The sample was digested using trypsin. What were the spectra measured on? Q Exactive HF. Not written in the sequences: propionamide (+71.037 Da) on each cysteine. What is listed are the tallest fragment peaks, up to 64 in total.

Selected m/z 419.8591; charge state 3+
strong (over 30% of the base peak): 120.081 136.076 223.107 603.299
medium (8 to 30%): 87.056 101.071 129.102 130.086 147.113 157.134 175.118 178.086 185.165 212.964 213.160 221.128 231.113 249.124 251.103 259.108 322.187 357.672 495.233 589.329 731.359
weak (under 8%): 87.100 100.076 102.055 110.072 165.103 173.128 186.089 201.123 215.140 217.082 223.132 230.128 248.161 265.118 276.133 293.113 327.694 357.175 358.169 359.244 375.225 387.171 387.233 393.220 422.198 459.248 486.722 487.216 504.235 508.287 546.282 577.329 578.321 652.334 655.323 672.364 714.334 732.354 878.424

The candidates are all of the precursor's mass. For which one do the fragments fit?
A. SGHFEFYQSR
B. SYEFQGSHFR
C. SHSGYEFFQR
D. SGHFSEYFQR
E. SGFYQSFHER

Answer: B

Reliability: 99%
Peak labels: 101.07 -> Q immonium, 102.06 -> E immonium, 110.07 -> H immonium, 120.08 -> F immonium, 136.08 -> Y immonium, 175.12 -> y1, 186.09 -> int(QG), 223.11 -> a2, 230.13 -> y3^2+, 251.10 -> b2, 265.12 -> int(YE-28), 276.13 -> int(FQ), 293.11 -> int(YE), 322.19 -> y2, 357.18 -> y6-18^2+, 357.67 -> y6-17^2+, 459.25 -> y3, 495.23 -> y8-18^2+, 504.24 -> y8^2+, 546.28 -> y4, 603.30 -> y5, 714.33 -> y6-17, 731.36 -> y6, 878.42 -> y7